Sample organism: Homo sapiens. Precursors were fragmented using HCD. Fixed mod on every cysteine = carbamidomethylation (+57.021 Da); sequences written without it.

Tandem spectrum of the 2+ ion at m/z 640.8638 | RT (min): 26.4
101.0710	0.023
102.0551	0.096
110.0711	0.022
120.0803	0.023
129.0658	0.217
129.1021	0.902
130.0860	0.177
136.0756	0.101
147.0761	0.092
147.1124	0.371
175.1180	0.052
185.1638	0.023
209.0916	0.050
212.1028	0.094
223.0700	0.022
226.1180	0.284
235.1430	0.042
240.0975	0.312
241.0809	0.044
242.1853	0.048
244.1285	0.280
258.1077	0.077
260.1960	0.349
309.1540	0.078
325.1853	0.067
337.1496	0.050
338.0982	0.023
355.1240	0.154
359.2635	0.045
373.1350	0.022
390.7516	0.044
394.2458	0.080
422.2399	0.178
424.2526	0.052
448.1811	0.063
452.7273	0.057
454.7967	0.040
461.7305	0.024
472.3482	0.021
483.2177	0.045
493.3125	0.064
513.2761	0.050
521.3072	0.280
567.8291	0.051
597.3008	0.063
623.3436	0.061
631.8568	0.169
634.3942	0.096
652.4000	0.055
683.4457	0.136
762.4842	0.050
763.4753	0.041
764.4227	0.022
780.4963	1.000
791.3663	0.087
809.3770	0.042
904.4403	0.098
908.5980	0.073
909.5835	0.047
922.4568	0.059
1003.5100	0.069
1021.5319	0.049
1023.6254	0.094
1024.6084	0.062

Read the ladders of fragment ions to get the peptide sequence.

Precursor m/z 640.8638 at 2+ works out to 1279.713 Da neutral mass.

y ladder as read from the C-terminus, with water plus a proton (19.018) as the base:
y1 147.1124: +128.0946 = K
y2 260.1960: +113.0836 = L/I
y3 359.2635: +99.0675 = V
y4 472.3482: +113.0847 = L/I
y6 683.4457: +211.0975 = possibly N + P
y7 780.4963: +97.0506 = P
y8 908.5980: +128.1017 = K
y9 1023.6254: +115.0274 = D
MH+ minus the last y ion: 257.09 = possibly C(+57.02) + P, or E + Q

The b ions, taken from the N-terminus, build up from a proton (1.007):
b2 258.1077: +257.1004 = possibly A + W, or C(+57.02) + P, or E + Q
b3 373.1350: +115.0273 = D
b? 809.3770: +436.2420 = a gap, not read here
b? 922.4568: +113.0798 = L/I
b? 1021.5319: +99.0751 = V
Mass difference, last b ion to MH+ minus H2O: 241.18 = possibly K + L/I

Together the steps give <257.1004>DKP<211.0975>LVLK, with each open stretch written as its mass. Leu and Ile weigh the same, so both are written L.

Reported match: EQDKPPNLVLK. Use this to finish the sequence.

EQ weighs 257.101, for the gap of 257.1004.
PN weighs 211.096, for the gap of 211.0975.
Total: 1279.714 Da calculated, 1279.713 Da from the precursor.

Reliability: 0.99
Ion assignments: 101.07 imm(Q) | 102.06 a1 | 129.10 y1-18 | 130.09 y1-17 | 147.11 y1 | 212.10 internal PN | 240.10 b2-18 | 241.08 b2-17 | 242.19 y2-18 | 244.13 internal DK | 258.11 b2 | 260.20 y2 | 309.15 internal PPN | 325.19 internal PNL | 355.12 b3-18 | 359.26 y3 | 373.14 b3 | 390.75 y7^2 | 422.24 internal PPNL | 424.25 internal PNLV | 452.73 b8-18^2 | 454.80 y8^2 | 461.73 b8^2 | 472.35 y4 | 483.22 b4-18 | 521.31 internal PPNLV | 567.83 y10-17^2 | 631.86 parent-18^2 | 634.39 internal PPNLVL | 683.45 y6 | 763.48 y7-17 | 780.50 y7 | 791.37 b7-18 | 809.38 b7 | 904.44 b8-18 | 908.60 y8 | 922.46 b8 | 1003.51 b9-18 | 1021.53 b9 | 1023.63 y9